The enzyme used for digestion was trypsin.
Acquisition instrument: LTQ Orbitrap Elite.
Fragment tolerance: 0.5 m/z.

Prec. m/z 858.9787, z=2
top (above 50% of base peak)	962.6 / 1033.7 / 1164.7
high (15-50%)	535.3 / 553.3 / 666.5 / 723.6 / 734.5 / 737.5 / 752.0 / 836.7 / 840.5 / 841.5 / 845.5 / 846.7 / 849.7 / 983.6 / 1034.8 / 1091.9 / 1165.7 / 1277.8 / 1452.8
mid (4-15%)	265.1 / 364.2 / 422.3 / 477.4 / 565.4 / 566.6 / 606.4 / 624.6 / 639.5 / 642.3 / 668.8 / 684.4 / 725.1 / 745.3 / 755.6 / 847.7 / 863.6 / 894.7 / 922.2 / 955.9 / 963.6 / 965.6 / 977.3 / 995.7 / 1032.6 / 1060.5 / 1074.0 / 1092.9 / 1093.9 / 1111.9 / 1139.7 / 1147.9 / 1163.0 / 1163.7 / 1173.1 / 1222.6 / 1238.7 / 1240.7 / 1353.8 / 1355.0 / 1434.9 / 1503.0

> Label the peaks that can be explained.
364.2 y_3 | 477.4 y_4 | 606.4 y_5 | 734.5 y_6 | 863.6 y_7 | 962.6 y_8 | 1033.7 y_9 | 1164.7 y_10 | 1277.8 y_11 | 639.5 y_11^2 | 723.6 y_13^2 | 1503.0 y_14 | 752.0 y_14^2 | 553.3 b_6 | 684.4 b_7 | 755.6 b_8 | 983.6 b_10 | 1240.7 b_12 | 1353.8 b_13 | 1452.8 b_14 | 845.5 y_7-H2O | 422.3 b_5-H2O | 535.3 b_6-H2O | 737.5 b_8-H2O | 965.6 b_10-H2O | 1222.6 b_12-H2O | 1434.9 b_14-H2O | 963.6 y_8 M+1 | 1034.8 y_9 M+1 | 1165.7 y_10 M+1 | 1355.0 b_13 M+1

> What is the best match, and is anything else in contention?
{"LTGPALMAVEQELVNK(+4)": "99%"}

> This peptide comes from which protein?
Zinc finger MYM-type protein 1 (ZMYM1, Q5SVZ6), residues 1106 to 1121.